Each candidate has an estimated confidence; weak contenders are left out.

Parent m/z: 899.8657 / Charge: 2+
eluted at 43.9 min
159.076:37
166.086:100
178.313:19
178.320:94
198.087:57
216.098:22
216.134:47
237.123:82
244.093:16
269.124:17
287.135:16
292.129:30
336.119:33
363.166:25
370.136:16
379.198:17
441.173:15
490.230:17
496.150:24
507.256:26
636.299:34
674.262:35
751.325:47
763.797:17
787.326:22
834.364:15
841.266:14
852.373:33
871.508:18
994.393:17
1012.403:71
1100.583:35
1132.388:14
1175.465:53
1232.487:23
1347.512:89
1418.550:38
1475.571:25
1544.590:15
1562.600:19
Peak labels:
- 159.076: SA internal
- 166.086: y1
- 198.087: AGS-H2O internal
- 216.098: AGS internal
- 216.134: b2
- 237.123: y2
- 244.093: GDA internal
- 287.135: AGSA internal
- 292.129: YQ internal
- 336.119: YGD internal
- 363.166: y4-H2O
- 379.198: b3
- 490.230: b4-NH3
- 496.150: C(cam)YGD internal
- 507.256: b4
- 636.299: b5
- 674.262: b11++
- 751.325: b6
- 787.326: y8
- 834.364: b7-H2O
- 852.373: b7
- 994.393: b8-H2O
- 1012.403: b8
- 1175.465: b9
- 1232.487: b10
- 1347.512: b11
- 1418.550: b12
- 1475.571: b13
- 1544.590: b14-H2O
- 1562.600: b14
Sequences that fit: {"SKYQEDTC(cam)YGDAGSAF": "confident, 99%"}
Molecular formula: C76H107N19O30S
Calculated mass: 1797.7152 Da
Bond coverage: 14 of 15
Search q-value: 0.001
Measured neutral mass: 1797.717 Da
Cleavage: one end was not made by the enzyme

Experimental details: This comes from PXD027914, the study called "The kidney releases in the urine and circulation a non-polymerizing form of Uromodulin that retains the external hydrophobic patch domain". The sample was sourced from Homo sapiens. Sample details: method: Orbitrap Fusion Lumos, chymotrypsin digest, EThcD. Digest: chymotrypsin. Fragmentation was done with HCD.